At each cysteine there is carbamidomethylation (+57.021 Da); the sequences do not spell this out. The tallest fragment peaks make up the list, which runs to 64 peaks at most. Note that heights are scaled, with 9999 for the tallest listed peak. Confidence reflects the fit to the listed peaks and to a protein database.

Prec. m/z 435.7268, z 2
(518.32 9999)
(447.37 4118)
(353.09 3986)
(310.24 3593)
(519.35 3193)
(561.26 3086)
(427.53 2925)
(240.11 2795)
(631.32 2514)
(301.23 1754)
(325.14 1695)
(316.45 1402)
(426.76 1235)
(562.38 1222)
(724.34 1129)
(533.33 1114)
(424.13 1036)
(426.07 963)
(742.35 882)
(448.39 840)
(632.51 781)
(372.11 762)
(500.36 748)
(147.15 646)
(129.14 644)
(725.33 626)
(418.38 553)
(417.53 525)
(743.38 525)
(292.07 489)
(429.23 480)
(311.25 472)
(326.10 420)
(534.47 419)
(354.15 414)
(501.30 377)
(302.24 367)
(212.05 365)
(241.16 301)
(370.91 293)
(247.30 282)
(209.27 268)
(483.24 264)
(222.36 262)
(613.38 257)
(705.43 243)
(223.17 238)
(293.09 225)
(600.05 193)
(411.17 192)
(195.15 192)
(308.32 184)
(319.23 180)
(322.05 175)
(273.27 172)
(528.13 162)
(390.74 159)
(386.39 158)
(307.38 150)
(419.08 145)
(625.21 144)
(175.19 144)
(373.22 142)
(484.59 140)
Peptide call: (pyro)-QQIAHYK 0.99
PTMs: cyclisation to pyroglutamate on the N-terminus; Elemental formula: C40H59N11O11; Monoisotopic mass: 869.4396 Da; Precursor mass error: -0.6 ppm; Cleavages seen: 5 of 6; Neutral mass: 869.439 Da
Identified fragments:
- 147.15: y1
- 310.24: y2
- 447.37: y3
- 518.32: y4
- 631.32: y5
- 316.45: y5++
- 240.11: b2
- 353.09: b3
- 424.13: b4
- 561.26: b5
- 724.34: b6
- 129.14: y1-H2O
- 429.23: y3-H2O
- 613.38: y5-H2O
- 742.35: y6-NH3
- 212.05: a2
- 325.14: a3
- 533.33: a5
- 426.76: p-H2O++
- 427.53: p-NH3++
- 354.15: b3 M+1
- 448.39: y3 M+1
- 519.35: y4 M+1
- 562.38: b5 M+1
- 632.51: y5 M+1
- 725.33: b6 M+1
- 743.38: y6-NH3 M+1

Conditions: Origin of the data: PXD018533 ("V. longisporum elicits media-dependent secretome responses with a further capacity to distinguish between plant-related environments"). Sample: Verticillium longisporum. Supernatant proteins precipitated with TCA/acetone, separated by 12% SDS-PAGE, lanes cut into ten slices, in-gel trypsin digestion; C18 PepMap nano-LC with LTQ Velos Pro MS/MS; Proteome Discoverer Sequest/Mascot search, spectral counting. Experimental condition: strain: Vl43; material: culture supernatant (exoproteome); medium: simulated xylem medium; time: 4 days in test medium after 4 days pre-culture. The protease used was trypsin. The peptide ions were fragmented by CID; the mass spectrometer was LTQ Orbitrap Velos. Fragment tolerance: 0.5 m/z.